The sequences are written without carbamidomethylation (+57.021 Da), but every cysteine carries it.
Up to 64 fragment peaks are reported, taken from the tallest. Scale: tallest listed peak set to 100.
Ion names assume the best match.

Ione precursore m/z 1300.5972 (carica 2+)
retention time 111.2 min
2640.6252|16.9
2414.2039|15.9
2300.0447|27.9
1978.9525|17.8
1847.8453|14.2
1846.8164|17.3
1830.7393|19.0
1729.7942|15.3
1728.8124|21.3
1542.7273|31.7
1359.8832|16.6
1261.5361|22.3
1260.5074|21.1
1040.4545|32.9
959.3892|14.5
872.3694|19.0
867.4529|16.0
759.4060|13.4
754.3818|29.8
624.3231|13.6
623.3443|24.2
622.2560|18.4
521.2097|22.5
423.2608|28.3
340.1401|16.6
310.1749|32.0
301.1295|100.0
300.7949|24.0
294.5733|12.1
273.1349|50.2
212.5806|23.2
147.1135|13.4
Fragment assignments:
m/z 147.1135: y1
m/z 310.1749: y2
m/z 423.2608: y3
m/z 623.3443: y5
m/z 754.3818: y6
m/z 867.4529: y7
m/z 1542.7273: y13
m/z 1728.8124: y15
m/z 1978.9525: y17
m/z 2300.0447: y20
m/z 301.1295: b2
m/z 521.2097: b4
m/z 622.2560: b5
m/z 872.3694: b7
m/z 959.3892: b8
m/z 1260.5074: b11
m/z 1846.8164: b16
m/z 340.1401: b3-H2O
m/z 1040.4545: b9-H2O
m/z 273.1349: a2
Top hit: HYGYTSYSVSDSEKEIMAEIYK
Estimated confidence: 0.99
Modifications: none
Monoisotopic mass: 2599.1788 Da
Matched intensity: 73%
Source protein: Cathepsin B (Ctsb, P00787)
Location: 224-245

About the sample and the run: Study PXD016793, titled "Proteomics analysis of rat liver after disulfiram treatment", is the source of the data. The sample under study is from Rattus norvegicus. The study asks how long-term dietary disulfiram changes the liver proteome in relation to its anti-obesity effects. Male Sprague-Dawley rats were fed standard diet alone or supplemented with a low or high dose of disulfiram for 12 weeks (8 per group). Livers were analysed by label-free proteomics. Sample conditions: strain: Sprague-Dawley; material: liver; treatment: disulfiram; dose: 100 mg/kg body weight; medium: standard diet; time: 12 weeks. The protease used was trypsin. Instrument used: Q Exactive. Fragmentation used: HCD.